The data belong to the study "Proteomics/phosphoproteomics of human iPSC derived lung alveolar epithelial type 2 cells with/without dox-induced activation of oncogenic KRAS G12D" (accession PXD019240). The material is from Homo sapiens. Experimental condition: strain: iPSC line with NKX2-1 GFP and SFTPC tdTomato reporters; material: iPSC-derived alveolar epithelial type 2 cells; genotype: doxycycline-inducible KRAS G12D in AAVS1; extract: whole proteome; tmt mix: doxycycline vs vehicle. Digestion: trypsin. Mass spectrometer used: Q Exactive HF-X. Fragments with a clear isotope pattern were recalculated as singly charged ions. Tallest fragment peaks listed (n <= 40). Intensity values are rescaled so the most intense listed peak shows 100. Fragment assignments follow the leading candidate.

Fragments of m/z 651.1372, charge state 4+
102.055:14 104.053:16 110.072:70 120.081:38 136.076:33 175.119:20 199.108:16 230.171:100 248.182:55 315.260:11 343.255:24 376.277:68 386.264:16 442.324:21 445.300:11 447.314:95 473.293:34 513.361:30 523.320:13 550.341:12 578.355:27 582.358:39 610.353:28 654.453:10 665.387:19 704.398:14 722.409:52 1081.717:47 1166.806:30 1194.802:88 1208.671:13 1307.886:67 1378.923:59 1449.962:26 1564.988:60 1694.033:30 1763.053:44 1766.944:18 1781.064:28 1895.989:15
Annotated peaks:
mz,ion
376.28,y1 +K[+229.1629]
447.31,y2 +A
578.36,y3 +M
665.39,y4 +S
722.41,y5 +G
343.26,b1 +[+229.1629]-I
442.32,b2 +V
513.36,b3 +A
1081.72,b7
1194.80,b8 +I
1307.89,b9 +L
654.45,b9++
1378.92,b10 +A
1449.96,b11 +A
1564.99,b12 +D
1694.03,b13 +E
1781.06,b14 +S
704.40,y5-H2O
1763.05,b14-H2O
315.26,a1
1166.81,a8
102.06,imm E
104.05,imm M
230.17,cleaved tag
Candidate: [+229.1629]-IVAPGK[+229.1629]GILAADESVGSMAK[+229.1629] (secure, 99%)
Modifications: a TMT 6/10/11-plex tag on the N-terminus, a TMT 6/10/11-plex tag on K6 and a TMT 6/10/11-plex tag on K20
Calculated mass: 2600.5180 Da
Mass error: +0.7 ppm
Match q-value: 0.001
From protein: Fructose-bisphosphate aldolase C (ALDOC, P09972)
Residues: 23-42
Precursor neutral mass: 2600.520 Da
Order not shown by the fragments: P4-G7